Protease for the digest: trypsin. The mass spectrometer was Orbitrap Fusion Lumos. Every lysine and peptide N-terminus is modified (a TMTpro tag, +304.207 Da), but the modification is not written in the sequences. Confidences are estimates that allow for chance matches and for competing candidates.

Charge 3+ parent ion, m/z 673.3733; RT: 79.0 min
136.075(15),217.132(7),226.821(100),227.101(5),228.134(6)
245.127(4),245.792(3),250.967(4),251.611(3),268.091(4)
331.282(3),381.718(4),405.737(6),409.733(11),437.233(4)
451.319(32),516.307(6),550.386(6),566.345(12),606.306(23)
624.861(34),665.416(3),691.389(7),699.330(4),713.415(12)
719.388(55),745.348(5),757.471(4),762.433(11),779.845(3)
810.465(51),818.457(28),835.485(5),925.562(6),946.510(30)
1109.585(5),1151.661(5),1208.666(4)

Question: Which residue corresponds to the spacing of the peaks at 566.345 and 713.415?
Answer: Observed 147.070, residue mass 147.068, matched to phenylalanine (F).

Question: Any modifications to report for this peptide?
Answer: No, none to report.

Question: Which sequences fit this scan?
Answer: DGEIVQYVPFDK (confidence 0.99)

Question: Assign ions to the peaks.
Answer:
451.319: y1
566.345: y2
713.415: y3
810.465: y4
405.737: y4²⁺
606.306: b3
719.388: b4
818.457: b5
946.510: b6
1109.585: b7
762.433: y10-H2O²⁺
691.389: a4
217.132: int PF-CO
228.134: int VQ
245.127: int PF
136.075: Y immonium

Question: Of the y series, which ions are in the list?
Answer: y1, y2, y3 and y4.

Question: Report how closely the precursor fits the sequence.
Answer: Since the calculated m/z is 673.3745, the error works out to -1.8 ppm.

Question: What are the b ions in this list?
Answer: b3, b4, b5, b6 and b7.